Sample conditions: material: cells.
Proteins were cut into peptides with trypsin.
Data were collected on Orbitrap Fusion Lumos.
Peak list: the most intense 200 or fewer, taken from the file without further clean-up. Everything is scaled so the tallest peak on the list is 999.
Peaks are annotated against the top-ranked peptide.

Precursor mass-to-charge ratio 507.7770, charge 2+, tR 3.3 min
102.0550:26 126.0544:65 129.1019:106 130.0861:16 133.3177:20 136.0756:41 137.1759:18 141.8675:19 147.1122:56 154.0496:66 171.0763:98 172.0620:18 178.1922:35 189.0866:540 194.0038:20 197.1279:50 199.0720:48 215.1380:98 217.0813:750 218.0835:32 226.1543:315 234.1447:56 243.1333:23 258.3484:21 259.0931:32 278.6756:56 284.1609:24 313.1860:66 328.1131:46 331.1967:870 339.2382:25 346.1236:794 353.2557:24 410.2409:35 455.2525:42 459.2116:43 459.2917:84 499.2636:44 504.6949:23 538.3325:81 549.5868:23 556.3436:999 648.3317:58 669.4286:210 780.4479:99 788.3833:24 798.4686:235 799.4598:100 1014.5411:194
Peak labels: y1 +K = 147.1122, y2 +S = 234.1447, y3 +P = 331.1967, y4 +K = 459.2917, y5 +P = 556.3436, y5++ = 278.6756, y6 +I = 669.4286, y7 +E = 798.4686, b2 +SE = 217.0813, b3 +E = 346.1236, b4 +I = 459.2116, y1-H2O = 129.1019, y1-NH3 = 130.0861, y3-H2O = 313.1860, y5-H2O = 538.3325, y8-H2O++ = 455.2525, b2-H2O = 199.0720, b3-H2O = 328.1131, a2 = 189.0866, parent-NH3++ = 499.2636, parent = 1014.5411, int. EI-CO = 215.1380, int. PK = 226.1543, int. EI = 243.1333, int. EE = 259.0931, int. IPK = 339.2382, int. PKPS = 410.2409, immonium E = 102.0550, b2 13C = 218.0835
Proposed peptides:
#1 SEEIPKPSK [secure]
Bond coverage: 7 of 8
Neutral mass: 1013.539 Da